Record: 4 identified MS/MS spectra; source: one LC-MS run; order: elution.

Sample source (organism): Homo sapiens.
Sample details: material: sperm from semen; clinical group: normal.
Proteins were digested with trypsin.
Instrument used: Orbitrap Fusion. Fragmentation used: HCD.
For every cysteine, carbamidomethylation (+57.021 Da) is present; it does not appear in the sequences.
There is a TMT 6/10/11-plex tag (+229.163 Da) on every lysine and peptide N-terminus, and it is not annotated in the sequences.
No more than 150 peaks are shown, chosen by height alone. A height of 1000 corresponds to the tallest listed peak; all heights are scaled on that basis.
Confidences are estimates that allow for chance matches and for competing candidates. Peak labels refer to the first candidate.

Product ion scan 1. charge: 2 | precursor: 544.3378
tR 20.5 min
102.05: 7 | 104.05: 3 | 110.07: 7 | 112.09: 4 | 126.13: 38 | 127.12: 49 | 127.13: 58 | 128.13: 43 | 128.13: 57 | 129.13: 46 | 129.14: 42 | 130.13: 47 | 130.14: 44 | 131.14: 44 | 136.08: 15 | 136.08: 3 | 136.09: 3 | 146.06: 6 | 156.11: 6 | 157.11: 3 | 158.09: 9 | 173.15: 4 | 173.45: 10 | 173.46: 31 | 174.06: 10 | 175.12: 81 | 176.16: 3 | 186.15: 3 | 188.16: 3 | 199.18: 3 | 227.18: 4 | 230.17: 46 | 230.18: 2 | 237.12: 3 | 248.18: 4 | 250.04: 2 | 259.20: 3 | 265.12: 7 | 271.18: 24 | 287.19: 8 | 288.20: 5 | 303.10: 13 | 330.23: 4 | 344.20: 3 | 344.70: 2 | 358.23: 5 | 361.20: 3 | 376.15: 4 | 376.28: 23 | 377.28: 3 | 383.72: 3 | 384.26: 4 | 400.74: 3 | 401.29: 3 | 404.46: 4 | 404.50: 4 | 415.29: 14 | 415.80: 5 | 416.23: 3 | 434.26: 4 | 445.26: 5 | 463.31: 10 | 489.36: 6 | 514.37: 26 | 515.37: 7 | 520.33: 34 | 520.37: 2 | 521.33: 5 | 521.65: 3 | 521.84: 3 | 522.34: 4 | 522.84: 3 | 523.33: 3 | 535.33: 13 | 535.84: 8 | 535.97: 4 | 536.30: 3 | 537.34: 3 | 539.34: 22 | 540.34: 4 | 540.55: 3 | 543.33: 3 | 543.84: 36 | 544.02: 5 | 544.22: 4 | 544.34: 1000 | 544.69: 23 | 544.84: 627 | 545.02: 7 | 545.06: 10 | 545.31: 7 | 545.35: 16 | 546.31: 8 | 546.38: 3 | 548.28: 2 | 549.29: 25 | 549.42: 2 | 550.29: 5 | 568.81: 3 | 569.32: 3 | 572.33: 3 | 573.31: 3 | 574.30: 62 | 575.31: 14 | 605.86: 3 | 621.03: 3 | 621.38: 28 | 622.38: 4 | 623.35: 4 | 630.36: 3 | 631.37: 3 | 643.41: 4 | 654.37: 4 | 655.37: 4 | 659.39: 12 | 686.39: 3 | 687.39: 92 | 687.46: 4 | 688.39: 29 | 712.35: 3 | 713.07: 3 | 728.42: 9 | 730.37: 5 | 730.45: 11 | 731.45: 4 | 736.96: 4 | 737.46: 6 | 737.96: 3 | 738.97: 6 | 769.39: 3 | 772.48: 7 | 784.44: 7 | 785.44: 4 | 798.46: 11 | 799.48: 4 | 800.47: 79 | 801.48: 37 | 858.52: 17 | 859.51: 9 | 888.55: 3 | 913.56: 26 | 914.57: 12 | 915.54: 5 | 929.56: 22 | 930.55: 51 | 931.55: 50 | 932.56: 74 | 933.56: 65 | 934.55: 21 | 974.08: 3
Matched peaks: 175.12 y1 +R, 288.20 y2 +L, 401.29 y3 +I, 514.37 y4 +I, 643.41 y5 +E, 730.45 y6 +S, 287.19 b1 +G, 358.23 b2 +A, 445.26 b3 +S, 574.30 b4 +E, 687.39 b5 +I, 800.47 b6 +I, 913.56 b7 +L, 157.11 y1-H2O, 158.09 y1-NH3, 271.18 y2-NH3, 384.26 y3-NH3, 259.20 a1, 330.23 a2, 546.31 a4, 659.39 a5, 772.48 a6, 535.33 p-H2O++, 544.34 p++, 102.05 imm E, 112.09 imm R-NH3, 230.17 intact tag, 126.13 reporter, 127.12 reporter, 127.13 reporter, 128.13 reporter, 128.13 reporter, 129.13 reporter, 129.14 reporter, 130.13 reporter, 130.14 reporter, 131.14 reporter, 515.37 y4 13C, 535.84 p-H2O++ 13C, 544.84 p++ 13C, 575.31 b4 13C, 688.39 b5 13C, 731.45 y6 13C, 801.48 b6 13C, 914.57 b7 13C
Ranking:
- GASEIILR: 99%
Protein match: Plasma membrane calcium-transporting ATPase 4 (ATP2B4, P23634)

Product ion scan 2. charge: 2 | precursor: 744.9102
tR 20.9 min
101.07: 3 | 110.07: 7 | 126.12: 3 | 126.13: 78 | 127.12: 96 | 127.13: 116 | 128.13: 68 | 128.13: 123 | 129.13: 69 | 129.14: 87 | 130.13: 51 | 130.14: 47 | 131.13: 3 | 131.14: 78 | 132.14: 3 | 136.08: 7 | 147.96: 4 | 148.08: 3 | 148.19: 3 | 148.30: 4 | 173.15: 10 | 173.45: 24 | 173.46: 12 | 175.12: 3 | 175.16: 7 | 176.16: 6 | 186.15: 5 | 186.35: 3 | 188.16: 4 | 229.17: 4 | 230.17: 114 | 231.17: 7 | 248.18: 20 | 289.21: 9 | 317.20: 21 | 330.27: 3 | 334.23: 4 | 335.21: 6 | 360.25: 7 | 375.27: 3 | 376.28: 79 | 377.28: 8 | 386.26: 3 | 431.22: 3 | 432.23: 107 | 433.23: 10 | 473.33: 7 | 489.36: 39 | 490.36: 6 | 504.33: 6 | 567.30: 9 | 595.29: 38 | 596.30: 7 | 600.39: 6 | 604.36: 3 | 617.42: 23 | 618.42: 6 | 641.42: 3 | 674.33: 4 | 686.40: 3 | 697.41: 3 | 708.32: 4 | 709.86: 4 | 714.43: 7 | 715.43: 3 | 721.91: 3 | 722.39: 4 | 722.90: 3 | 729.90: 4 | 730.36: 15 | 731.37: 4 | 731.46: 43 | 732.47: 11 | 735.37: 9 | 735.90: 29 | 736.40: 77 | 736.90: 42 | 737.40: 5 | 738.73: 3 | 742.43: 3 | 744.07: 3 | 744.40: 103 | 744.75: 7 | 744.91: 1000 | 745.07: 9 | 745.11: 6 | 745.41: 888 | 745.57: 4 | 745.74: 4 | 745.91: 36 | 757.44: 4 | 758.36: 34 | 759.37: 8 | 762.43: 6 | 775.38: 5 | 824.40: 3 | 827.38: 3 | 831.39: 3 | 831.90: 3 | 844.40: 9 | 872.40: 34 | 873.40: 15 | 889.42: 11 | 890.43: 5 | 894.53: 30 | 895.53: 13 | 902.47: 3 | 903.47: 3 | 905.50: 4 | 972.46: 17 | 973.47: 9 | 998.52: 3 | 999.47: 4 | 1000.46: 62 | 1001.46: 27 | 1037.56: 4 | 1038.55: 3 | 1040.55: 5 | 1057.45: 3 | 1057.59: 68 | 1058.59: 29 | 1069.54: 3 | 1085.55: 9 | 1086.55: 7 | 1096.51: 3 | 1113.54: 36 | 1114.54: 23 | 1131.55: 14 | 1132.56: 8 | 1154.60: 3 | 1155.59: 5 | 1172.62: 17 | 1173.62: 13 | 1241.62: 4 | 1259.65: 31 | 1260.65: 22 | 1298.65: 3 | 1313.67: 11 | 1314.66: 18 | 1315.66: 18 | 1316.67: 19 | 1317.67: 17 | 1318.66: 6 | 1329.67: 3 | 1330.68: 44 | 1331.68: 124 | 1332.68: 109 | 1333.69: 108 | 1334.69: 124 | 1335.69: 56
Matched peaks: 376.28 y1 +K, 489.36 y2 +L, 617.42 y3 +Q, 731.46 y4 +N, 894.53 y5 +Y, 1057.59 y6 +Y, 1172.62 y7 +D, 317.20 b1 +S, 432.23 b2 +D, 595.29 b3 +Y, 758.36 b4 +Y, 872.40 b5 +N, 1000.46 b6 +Q, 1113.54 b7 +L, 600.39 y3-NH3, 714.43 y4-NH3, 1040.55 y6-NH3, 1154.60 y7-H2O, 1155.59 y7-NH3, 1096.51 b7-NH3, 289.21 a1, 567.30 a3, 730.36 a4, 844.40 a5, 972.46 a6, 1085.55 a7, 735.90 p-H2O++, 736.40 p-NH3++, 744.91 p++, 101.07 imm Q, 136.08 imm Y, 230.17 intact tag, 126.12 reporter, 126.13 reporter, 127.12 reporter, 127.13 reporter, 128.13 reporter, 128.13 reporter, 129.13 reporter, 129.14 reporter, 130.13 reporter, 130.14 reporter, 131.13 reporter, 131.14 reporter, 132.14 reporter 13C, 231.17 intact tag 13C, 377.28 y1 13C, 433.23 b2 13C, 490.36 y2 13C, 596.30 b3 13C, 618.42 y3 13C, 715.43 y4-NH3 13C, 731.37 a4 13C, 732.47 y4 13C, 736.90 p-NH3++ 13C, 737.40 p-NH3++ 13C2, 745.41 p++ 13C, 745.91 p++ 13C2, 759.37 b4 13C, 873.40 b5 13C, 895.53 y5 13C, 973.47 a6 13C, 1001.46 b6 13C, 1058.59 y6 13C, 1086.55 a7 13C, 1114.54 b7 13C, 1173.62 y7 13C
Ranking:
- SDYYNQLK: 99%
Protein match: Coiled-coil domain-containing protein 27 (CCDC27, Q2M243)

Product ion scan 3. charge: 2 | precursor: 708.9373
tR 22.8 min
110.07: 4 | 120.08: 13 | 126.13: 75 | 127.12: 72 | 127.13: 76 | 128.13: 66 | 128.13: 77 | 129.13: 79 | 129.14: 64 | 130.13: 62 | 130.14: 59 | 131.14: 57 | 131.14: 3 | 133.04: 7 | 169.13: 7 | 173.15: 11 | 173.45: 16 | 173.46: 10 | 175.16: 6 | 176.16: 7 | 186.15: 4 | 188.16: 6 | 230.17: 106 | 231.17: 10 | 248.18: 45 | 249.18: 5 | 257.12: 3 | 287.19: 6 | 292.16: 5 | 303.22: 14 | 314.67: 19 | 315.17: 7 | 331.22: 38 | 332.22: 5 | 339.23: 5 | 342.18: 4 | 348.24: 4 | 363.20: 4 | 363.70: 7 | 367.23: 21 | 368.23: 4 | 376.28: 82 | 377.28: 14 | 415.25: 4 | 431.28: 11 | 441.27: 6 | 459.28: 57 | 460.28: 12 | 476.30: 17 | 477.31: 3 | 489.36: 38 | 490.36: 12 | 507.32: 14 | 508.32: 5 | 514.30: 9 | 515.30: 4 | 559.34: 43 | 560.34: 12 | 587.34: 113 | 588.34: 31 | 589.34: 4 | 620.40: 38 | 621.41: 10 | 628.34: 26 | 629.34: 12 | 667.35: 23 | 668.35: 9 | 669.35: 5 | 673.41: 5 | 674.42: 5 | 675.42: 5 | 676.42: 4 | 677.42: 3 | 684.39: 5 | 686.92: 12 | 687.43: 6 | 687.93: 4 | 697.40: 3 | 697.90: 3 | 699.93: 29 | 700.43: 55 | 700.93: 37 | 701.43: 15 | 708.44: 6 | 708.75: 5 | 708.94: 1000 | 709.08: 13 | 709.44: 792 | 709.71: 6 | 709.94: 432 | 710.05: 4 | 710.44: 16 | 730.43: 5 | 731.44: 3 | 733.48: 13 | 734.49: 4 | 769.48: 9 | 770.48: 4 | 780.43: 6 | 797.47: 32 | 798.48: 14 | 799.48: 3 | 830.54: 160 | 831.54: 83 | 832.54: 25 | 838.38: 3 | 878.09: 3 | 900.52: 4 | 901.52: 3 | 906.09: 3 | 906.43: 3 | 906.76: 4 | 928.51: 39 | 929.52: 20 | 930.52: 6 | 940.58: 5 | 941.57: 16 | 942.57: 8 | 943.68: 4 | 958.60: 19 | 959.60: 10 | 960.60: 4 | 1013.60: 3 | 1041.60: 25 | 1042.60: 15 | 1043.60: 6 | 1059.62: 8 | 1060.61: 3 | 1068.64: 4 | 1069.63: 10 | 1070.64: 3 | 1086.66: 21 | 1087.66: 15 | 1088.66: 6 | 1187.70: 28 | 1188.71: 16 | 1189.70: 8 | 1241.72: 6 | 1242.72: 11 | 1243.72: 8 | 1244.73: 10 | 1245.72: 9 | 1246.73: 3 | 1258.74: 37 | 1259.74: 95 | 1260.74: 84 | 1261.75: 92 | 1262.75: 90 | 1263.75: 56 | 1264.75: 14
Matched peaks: 376.28 y1 +K, 489.36 y2 +L, 620.40 y3 +M, 733.48 y4 +L, 830.54 y5 +P, 958.60 y6 +Q, 1086.66 y7 +Q, 331.22 b1 +T, 459.28 b2 +Q, 587.34 b3 +Q, 684.39 b4 +P, 797.47 b5 +L, 928.51 b6 +M, 1041.60 b7 +L, 941.57 y6-NH3, 1069.63 y7-NH3, 441.27 b2-H2O, 303.22 a1, 431.28 a2, 559.34 a3, 769.48 a5, 900.52 a6, 1013.60 a7, 699.93 p-H2O++, 700.43 p-NH3++, 708.94 p++, 257.12 internal QQ, 342.18 internal PLM, 230.17 intact tag, 126.13 reporter, 127.12 reporter, 127.13 reporter, 128.13 reporter, 128.13 reporter, 129.13 reporter, 129.14 reporter, 130.13 reporter, 130.14 reporter, 131.14 reporter, 131.14 reporter, 231.17 intact tag 13C, 332.22 b1 13C, 377.28 y1 13C, 460.28 b2 13C, 490.36 y2 13C, 560.34 a3 13C, 588.34 b3 13C, 589.34 b3 13C2, 621.41 y3 13C, 700.93 p-NH3++ 13C, 701.43 p-NH3++ 13C2, 709.44 p++ 13C, 709.94 p++ 13C2, 710.44 p++ 13C3, 734.49 y4 13C, 770.48 a5 13C, 798.48 b5 13C, 799.48 b5 13C2, 831.54 y5 13C, 832.54 y5 13C2, 901.52 a6 13C, 929.52 b6 13C, 930.52 b6 13C2, 942.57 y6-NH3 13C, 959.60 y6 13C, 960.60 y6 13C2, 1042.60 b7 13C, 1043.60 b7 13C2, 1070.64 y7-NH3 13C, 1087.66 y7 13C, 1088.66 y7 13C2
Ranking:
- TQQPLMLK: 99%
Protein match: Tubulin-specific chaperone E (TBCE, Q15813)

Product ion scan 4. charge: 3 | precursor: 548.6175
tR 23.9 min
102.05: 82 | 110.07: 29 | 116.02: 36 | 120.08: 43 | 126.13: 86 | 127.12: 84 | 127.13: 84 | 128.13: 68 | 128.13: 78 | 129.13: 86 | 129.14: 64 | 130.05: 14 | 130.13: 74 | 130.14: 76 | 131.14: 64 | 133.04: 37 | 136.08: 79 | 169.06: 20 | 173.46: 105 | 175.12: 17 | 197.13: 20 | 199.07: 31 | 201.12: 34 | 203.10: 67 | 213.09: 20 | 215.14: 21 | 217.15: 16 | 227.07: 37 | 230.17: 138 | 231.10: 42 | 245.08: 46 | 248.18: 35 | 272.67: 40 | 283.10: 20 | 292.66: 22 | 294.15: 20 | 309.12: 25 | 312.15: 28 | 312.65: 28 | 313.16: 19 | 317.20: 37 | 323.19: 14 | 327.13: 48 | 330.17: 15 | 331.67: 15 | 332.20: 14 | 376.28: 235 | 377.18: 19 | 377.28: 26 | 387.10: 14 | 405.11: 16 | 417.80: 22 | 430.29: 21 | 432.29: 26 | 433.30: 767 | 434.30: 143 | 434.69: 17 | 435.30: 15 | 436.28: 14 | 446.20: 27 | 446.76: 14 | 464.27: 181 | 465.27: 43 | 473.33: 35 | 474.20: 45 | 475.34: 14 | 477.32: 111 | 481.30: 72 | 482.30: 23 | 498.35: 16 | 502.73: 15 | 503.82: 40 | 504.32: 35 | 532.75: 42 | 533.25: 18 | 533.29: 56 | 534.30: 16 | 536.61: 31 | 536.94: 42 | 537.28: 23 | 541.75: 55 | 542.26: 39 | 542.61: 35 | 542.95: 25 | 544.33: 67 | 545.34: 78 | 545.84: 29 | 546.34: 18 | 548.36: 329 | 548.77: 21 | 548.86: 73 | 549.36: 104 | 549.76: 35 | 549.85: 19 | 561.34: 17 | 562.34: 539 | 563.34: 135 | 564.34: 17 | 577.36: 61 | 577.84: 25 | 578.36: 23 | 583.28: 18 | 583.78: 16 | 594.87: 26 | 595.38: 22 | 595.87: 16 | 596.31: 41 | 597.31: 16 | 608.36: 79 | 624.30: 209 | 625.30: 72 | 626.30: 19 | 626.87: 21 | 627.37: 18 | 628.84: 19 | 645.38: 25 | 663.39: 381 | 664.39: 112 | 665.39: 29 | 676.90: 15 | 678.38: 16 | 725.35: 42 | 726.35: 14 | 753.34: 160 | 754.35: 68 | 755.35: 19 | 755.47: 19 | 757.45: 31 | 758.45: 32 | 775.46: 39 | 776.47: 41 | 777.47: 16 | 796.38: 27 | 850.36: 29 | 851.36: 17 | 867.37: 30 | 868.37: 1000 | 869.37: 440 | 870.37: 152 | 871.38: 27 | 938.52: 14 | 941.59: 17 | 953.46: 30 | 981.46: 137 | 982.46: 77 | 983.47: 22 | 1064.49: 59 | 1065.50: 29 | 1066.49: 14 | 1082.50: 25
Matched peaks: 376.28 y1 +K, 433.30 y2 +G, 217.15 y2++, 562.34 y3 +E, 663.39 y4 +T, 332.20 y4++, 776.47 y5 +L, 317.20 b1 +S, 464.27 b2 +F, 624.30 b3 +C, 753.34 b4 +E, 868.37 b5 +D, 981.46 b6 +L, 1082.50 b7 +T, 544.33 y3-H2O, 272.67 y3-H2O++, 645.38 y4-H2O, 323.19 y4-H2O++, 758.45 y5-H2O, 850.36 b5-H2O, 1064.49 b7-H2O, 436.28 a2, 596.31 a3, 725.35 a4, 953.46 a6, 542.61 p-H2O+++, 197.13 internal LT-H2O, 203.10 internal TE-CO, 213.09 internal TE-H2O, 215.14 internal LT, 227.07 internal ED-H2O, 231.10 internal TE, 245.08 internal ED, 312.15 internal DLT-H2O, 330.17 internal DLT, 387.10 internal CED-H2O, 405.11 internal CED, 102.05 imm E, 120.08 imm F, 133.04 imm C(cam), 230.17 intact tag, 126.13 reporter, 127.12 reporter, 127.13 reporter, 128.13 reporter, 128.13 reporter, 129.13 reporter, 129.14 reporter, 130.13 reporter, 130.14 reporter, 131.14 reporter, 377.28 y1 13C, 434.30 y2 13C, 435.30 y2 13C2, 465.27 b2 13C, 542.95 p-H2O+++ 13C, 563.34 y3 13C, 564.34 y3 13C2, 597.31 a3 13C, 625.30 b3 13C, 664.39 y4 13C, 665.39 y4 13C2, 726.35 a4 13C, 754.35 b4 13C, 755.35 b4 13C2, 777.47 y5 13C, 851.36 b5-H2O 13C, 869.37 b5 13C, 870.37 b5 13C2, 871.38 b5 13C3, 982.46 b6 13C, 983.47 b6 13C2, 1065.50 b7-H2O 13C, 1066.49 b7-H2O 13C2
Ranking:
- SFCEDLTEGK: 99%
Protein match: Geranylgeranyl pyrophosphate synthase (GGPS1, O95749)